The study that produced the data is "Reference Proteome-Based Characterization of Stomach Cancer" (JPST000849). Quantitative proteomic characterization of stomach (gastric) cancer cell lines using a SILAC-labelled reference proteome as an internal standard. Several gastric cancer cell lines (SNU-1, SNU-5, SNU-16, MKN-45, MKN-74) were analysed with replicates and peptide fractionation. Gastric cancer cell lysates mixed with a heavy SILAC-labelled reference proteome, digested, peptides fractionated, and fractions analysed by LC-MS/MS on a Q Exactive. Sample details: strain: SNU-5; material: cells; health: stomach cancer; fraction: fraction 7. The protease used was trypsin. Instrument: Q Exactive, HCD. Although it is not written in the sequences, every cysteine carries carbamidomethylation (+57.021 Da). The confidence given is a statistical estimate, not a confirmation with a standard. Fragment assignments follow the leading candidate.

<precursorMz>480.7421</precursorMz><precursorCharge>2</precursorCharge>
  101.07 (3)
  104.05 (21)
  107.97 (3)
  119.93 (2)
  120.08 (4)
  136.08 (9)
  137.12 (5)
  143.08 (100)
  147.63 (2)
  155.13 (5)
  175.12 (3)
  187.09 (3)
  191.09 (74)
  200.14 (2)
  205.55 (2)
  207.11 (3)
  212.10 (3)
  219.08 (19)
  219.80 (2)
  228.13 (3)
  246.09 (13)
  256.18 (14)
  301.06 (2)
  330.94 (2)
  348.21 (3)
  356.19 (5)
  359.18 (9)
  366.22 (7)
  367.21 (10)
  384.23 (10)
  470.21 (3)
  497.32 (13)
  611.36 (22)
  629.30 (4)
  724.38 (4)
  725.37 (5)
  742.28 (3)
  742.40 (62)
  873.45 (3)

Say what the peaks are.
* 155.13 = y1
* 256.18 = y2
* 384.23 = y3
* 497.32 = y4
* 611.36 = y5
* 742.40 = y6
* 873.45 = y7
* 219.08 = b2
* 137.12 = y1-H2O
* 366.22 = y3-H2O
* 367.21 = y3-NH3
* 725.37 = y6-NH3
* 191.09 = a2
* 200.14 = internal-NL-CO
* 228.13 = internal-NL
* 246.09 = internal-MN
* 356.19 = internal-NLQ
* 359.18 = internal-MNL
* 101.07 = Q immonium
* 104.05 = M immonium

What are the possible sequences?
SMMNLQTK[+8.0142]
ID confidence: 99%

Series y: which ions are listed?
y1, y2, y3, y4, y5, y6 and y7.

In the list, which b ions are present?
b2.

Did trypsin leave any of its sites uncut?
Zero.